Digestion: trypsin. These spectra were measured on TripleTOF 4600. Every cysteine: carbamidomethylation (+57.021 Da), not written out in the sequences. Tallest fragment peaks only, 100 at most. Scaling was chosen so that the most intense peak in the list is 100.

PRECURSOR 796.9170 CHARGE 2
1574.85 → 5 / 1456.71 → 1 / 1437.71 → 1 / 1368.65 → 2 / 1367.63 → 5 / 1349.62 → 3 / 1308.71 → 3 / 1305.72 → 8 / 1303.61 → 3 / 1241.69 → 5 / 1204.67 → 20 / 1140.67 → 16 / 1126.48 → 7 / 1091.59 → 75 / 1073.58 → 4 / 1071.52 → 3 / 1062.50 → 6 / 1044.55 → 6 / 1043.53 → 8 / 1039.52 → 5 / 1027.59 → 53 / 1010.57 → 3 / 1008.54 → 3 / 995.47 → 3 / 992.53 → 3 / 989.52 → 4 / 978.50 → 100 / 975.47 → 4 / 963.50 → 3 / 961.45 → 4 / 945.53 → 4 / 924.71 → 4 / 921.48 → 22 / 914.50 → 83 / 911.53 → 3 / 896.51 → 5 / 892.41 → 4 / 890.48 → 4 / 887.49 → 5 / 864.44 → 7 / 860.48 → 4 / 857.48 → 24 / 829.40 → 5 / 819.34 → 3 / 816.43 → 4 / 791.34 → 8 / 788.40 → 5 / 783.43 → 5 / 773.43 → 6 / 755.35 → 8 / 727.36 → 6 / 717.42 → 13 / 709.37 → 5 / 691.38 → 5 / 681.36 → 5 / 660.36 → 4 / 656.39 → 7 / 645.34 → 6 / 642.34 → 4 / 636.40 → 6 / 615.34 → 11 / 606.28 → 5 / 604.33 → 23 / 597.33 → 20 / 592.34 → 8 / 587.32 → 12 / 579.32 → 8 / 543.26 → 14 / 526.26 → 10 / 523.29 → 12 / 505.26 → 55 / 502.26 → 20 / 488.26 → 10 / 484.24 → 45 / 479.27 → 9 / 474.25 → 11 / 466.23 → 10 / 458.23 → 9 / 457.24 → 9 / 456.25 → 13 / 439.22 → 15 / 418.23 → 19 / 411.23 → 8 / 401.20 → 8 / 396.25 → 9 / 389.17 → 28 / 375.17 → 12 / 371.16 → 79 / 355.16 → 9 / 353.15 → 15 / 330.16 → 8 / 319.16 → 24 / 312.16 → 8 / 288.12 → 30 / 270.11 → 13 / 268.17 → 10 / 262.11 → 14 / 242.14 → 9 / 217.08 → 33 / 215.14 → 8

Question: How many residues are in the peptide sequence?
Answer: Its length is 16 residues.

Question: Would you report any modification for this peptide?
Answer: The answer is yes: oxidation on M9.

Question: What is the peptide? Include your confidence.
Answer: TDATILGGM[Oxidation]IVSVGDK, 0.99

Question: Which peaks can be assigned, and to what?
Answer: 978.50 y10, 914.50 y10-CH4SO, 371.16 b4-H2O, 1091.59 y11, 505.26 y5, 1027.59 y11-CH4SO, 484.24 b5-H2O, 217.08 b2, 288.12 b3, 389.17 b4, 857.48 y9-CH4SO, 319.16 y3, 604.33 y6, 921.48 y9, 597.33 b6-H2O, 1204.67 y12, 502.26 b5, 418.23 y4, 1140.67 y12-CH4SO, 717.42 y7, 270.11 b3-H2O, 375.17 internal-LGGM[Oxidation], 615.34 b6, 1305.72 y13, 788.40 precursor-NH3 2+, 1073.58 y11-H2O

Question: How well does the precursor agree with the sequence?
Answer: The expected m/z is 796.9136, making the error +4.2 ppm.

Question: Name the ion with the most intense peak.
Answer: The peak at m/z 978.50 is the ion y10, which here means the last 10 residues (GGMIVSVGDK), charge 1+.

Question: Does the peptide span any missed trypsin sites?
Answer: It has none.